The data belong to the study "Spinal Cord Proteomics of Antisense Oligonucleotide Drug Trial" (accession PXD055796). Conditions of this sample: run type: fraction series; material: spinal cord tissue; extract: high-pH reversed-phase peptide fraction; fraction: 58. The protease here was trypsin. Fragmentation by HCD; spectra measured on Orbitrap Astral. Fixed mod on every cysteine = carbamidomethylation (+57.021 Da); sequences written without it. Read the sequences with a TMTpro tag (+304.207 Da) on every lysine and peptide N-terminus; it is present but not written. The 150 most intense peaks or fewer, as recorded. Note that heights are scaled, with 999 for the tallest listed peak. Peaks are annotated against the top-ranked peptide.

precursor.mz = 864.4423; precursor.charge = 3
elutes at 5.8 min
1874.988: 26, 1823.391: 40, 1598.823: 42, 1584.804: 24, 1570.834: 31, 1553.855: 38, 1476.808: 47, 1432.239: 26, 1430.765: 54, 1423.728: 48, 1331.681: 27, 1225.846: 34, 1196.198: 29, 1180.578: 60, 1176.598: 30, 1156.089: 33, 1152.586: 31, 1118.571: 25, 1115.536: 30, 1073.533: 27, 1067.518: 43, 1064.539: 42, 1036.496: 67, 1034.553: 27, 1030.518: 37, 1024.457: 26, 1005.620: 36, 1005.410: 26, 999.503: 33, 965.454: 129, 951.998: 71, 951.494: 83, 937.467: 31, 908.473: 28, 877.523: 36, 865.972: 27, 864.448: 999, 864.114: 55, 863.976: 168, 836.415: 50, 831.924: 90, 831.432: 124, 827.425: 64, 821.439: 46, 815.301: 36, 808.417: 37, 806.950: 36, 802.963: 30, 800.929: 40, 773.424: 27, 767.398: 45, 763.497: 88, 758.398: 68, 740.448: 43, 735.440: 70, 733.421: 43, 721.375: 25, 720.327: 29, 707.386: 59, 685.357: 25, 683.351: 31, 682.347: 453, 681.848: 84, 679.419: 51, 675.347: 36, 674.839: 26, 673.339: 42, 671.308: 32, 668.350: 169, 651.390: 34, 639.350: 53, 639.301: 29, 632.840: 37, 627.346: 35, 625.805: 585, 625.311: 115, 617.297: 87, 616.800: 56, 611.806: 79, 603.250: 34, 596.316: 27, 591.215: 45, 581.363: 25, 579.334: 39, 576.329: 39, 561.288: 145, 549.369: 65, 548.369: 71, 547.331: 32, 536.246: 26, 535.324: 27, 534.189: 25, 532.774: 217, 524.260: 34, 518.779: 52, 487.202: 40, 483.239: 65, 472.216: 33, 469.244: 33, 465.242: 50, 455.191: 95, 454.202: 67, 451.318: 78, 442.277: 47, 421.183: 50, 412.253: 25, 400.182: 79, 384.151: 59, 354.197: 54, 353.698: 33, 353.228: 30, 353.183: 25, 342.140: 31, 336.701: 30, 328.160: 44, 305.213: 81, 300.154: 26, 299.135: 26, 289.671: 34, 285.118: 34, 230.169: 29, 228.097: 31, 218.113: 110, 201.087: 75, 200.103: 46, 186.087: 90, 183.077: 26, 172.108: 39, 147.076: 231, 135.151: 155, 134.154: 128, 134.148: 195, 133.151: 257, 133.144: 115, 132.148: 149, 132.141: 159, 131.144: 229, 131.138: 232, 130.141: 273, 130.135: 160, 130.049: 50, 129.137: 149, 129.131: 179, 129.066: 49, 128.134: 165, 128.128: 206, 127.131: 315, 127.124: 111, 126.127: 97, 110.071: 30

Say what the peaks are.
mz,ion
110.07,imm H
126.13,tag reporter
127.12,tag reporter
127.13,tag reporter
128.13,tag reporter
128.13,tag reporter
129.07,y1-H2O
129.13,tag reporter
129.14,tag reporter
130.14,tag reporter
130.14,tag reporter
131.14,tag reporter
131.14,tag reporter
132.14,tag reporter
132.15,tag reporter
133.14,tag reporter
133.15,tag reporter
134.15,tag reporter
134.15,tag reporter
135.15,tag reporter
147.08,y1
186.09,internal-GQ
200.10,y2-H2O
201.09,y2-NH3
218.11,y2
300.15,internal-GEL
305.21,whole tag
328.16,y3-H2O
354.20,b3^2
400.18,y4-NH3
412.25,internal-LLGQ
442.28,b1
483.24,b5^2
524.26,b6-NH3^2
532.77,b6^2
561.29,b7^2
579.33,b2
616.80,b8-H2O^2
617.30,b8-NH3^2
625.81,b8^2
671.31,y8-H2O
673.34,b9-H2O^2
682.35,b9^2
707.39,b3
758.40,b11-H2O^2
767.40,b11^2
831.43,b12^2
1064.54,b6
1115.54,y12

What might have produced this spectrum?
HHQEEVGELLGQIQGSGAAQAQ - 0.99

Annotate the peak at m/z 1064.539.
m/z 1064.539 is identified as b6, representing the first 6 residues (HHQEEV), charge 1+.

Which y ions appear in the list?
y1, y2 and y12.

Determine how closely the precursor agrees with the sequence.
Expected m/z 864.4426; deviation -0.4 ppm.

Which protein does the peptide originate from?
Neurofilament heavy polypeptide (NEFH, P12036), residues 233 to 254.